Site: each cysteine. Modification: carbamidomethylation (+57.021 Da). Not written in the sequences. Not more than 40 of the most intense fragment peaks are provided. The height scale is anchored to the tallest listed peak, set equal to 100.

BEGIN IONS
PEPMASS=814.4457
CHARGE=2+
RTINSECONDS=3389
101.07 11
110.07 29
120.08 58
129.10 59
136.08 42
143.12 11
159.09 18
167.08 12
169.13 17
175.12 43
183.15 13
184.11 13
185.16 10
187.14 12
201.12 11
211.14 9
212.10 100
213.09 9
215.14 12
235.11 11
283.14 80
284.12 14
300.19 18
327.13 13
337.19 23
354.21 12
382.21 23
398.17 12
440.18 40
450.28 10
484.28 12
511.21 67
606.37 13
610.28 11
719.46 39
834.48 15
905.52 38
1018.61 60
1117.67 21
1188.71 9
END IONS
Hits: {"(ac)-ADPNAVLADIGVFKR": "99%"}
Formula: C73H118N20O22 | Error: +2.4 ppm | Intensity explained: 65% | Backbone bonds with an ion: 9 of 14 | Neutral mass: 1626.877 Da | Residues whose order the peaks leave open: A1-N4, G11-V12, F13-K14
Peak annotations:
- 120.08: imm. F
- 175.12: y1
- 184.11: internal PN-CO
- 212.10: internal PN
- 213.09: internal DP
- 283.14: internal PNA
- 327.13: internal DPN
- 382.21: internal PNAV
- 398.17: internal DPNA
- 440.18: b4
- 450.28: y3
- 511.21: b5
- 606.37: y5
- 610.28: b6
- 719.46: y6
- 834.48: y7
- 905.52: y8
- 1018.61: y9
- 1117.67: y10
- 1188.71: y11

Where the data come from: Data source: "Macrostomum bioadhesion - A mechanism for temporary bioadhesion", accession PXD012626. Taxonomy: Macrostomum lignano. The sample: strain: DV1. Proteolysis was carried out with trypsin. Spectra were acquired by HCD fragmentation; the instrument was Q Exactive.